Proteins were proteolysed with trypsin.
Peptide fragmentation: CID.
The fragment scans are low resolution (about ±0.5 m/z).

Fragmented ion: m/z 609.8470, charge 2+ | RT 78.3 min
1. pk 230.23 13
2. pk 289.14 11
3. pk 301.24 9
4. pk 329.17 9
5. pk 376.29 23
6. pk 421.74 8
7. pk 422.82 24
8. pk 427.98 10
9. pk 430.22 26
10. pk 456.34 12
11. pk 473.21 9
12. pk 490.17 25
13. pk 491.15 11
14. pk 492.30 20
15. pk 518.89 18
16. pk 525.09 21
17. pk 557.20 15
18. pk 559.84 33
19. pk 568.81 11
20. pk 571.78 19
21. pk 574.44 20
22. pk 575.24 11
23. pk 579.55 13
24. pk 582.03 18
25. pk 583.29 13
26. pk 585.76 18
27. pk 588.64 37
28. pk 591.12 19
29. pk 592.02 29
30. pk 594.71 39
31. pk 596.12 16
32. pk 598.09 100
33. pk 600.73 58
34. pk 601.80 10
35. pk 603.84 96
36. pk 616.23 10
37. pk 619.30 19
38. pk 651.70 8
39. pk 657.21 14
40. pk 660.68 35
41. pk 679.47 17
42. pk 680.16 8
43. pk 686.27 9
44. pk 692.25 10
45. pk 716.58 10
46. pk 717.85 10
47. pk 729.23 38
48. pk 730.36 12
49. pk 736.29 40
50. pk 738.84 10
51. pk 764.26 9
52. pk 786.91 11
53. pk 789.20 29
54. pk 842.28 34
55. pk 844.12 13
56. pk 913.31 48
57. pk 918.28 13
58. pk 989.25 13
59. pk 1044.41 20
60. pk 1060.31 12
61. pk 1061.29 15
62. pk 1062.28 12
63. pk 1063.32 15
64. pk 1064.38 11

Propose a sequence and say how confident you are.
#1 [+229.1629]-AEWLLAMR, probability 99%

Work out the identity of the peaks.
301.24 (b1); 430.22 (b2); 490.17 (y4); 598.09 (b3-H2O); 600.73 (prec-H2O^2); 616.23 (b3); 729.23 (b4); 730.36 (b4 M+1); 789.20 (y6); 842.28 (b5); 913.31 (b6); 918.28 (y7); 1044.41 (b7)

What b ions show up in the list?
b1, b2, b3, b4, b5, b6 and b7.